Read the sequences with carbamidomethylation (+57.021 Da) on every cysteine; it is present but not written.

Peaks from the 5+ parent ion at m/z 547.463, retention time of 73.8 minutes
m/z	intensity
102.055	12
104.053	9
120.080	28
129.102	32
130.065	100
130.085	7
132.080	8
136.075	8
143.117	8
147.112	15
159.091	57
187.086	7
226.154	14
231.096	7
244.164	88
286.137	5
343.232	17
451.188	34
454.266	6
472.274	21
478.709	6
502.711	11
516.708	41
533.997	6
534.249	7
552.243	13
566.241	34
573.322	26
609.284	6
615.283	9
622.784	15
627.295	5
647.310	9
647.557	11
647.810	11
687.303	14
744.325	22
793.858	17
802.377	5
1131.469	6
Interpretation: AFDRHCNMVLENVKEMWTEVPK
Match confidence: confident, 99%
Lower-ranked matches: -
Monoisotopic mass: 2732.2873 Da
Explained intensity: 72%
Protein: Small nuclear ribonucleoprotein Sm D2 (SNRPD2, P62316)
Neutral mass: 2732.279 Da
Interpreted peaks: 147.112 y1 +K | 244.164 y2 +P | 343.232 y3 +V | 472.274 y4 +E | 573.322 y5 +T | 627.295 b5 | 451.188 b7 2+ +CN | 516.708 b8 2+ +M | 1131.469 b9 +V | 566.241 b9 2+ | 622.784 b10 2+ +L | 687.303 b11 2+ +E | 744.325 b12 2+ +N | 793.858 b13 2+ +V | 615.283 b15 3+ +KE | 129.102 y1-H2O | 130.085 y1-NH3 | 226.154 y2-H2O | 454.266 y4-H2O | 609.284 b5-H2O | 231.096 internal-TE | 102.055 immonium E | 104.053 immonium M | 120.080 immonium F | 159.091 immonium W

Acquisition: The sample under study is from Homo sapiens. Experimental condition: extract: whole proteome; method: triplex SILAC (light/medium/heavy), basic reversed-phase fractionation, Q Exactive; silac mix: light lenalidomide 1 uM, medium lenalidomide 10 uM, heavy DMSO; fraction: 21. The peptides result from digestion with trypsin. Fragmentation | HCD.